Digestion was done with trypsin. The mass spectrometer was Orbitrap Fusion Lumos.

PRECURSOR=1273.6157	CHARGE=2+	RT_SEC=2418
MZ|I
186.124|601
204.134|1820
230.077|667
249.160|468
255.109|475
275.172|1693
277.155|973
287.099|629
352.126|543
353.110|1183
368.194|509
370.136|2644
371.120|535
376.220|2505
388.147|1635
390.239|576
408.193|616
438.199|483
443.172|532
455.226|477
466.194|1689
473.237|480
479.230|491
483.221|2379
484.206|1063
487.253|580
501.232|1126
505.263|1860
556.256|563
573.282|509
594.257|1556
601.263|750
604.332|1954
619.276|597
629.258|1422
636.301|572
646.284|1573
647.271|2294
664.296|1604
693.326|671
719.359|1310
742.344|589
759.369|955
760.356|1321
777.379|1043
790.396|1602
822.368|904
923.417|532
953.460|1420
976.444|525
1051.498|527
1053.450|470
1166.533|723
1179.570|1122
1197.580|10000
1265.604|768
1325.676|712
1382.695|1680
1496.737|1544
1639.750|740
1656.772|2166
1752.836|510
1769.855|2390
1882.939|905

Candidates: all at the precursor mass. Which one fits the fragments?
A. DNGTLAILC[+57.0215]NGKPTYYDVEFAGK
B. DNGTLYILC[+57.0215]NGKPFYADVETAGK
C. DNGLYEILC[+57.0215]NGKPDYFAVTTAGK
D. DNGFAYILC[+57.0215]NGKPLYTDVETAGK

DNGTLYILC[+57.0215]NGKPFYADVETAGK, listed as B. Matching b and y ions: 6 for A, 21 for B, 5 for C and 8 for D.

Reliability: 0.99
Peak identities:
- y2-H2O+, 186.12
- y2+, 204.13
- b2+, 230.08
- int(LY-CO), 249.16
- y3+, 275.17
- int(LY), 277.16
- b3+, 287.10
- b4-H2O+, 370.14
- b4-NH3+, 371.12
- y4+, 376.22
- b4+, 388.15
- int(LYI), 390.24
- int(PFY), 408.19
- a5+, 473.24
- int(PFYA), 479.23
- b5-H2O+, 483.22
- b5-NH3+, 484.21
- y5-H2O+, 487.25
- b5+, 501.23
- y5+, 505.26
- int(PFYAD), 594.26
- y6+, 604.33
- a6+, 636.30
- b6-H2O+, 646.28
- b6-NH3+, 647.27
- b6+, 664.30
- int(PFYADV), 693.33
- y7+, 719.36
- b7-H2O+, 759.37
- b7-NH3+, 760.36
- b7+, 777.38
- y8+, 790.40
- y9+, 953.46
- y11-H2O+, 1179.57
- y11+, 1197.58
- y12+, 1325.68
- y13+, 1382.70
- y14+, 1496.74
- y15-NH3+, 1639.75
- y15+, 1656.77
- y16-NH3+, 1752.84
- y16+, 1769.86
- y17+, 1882.94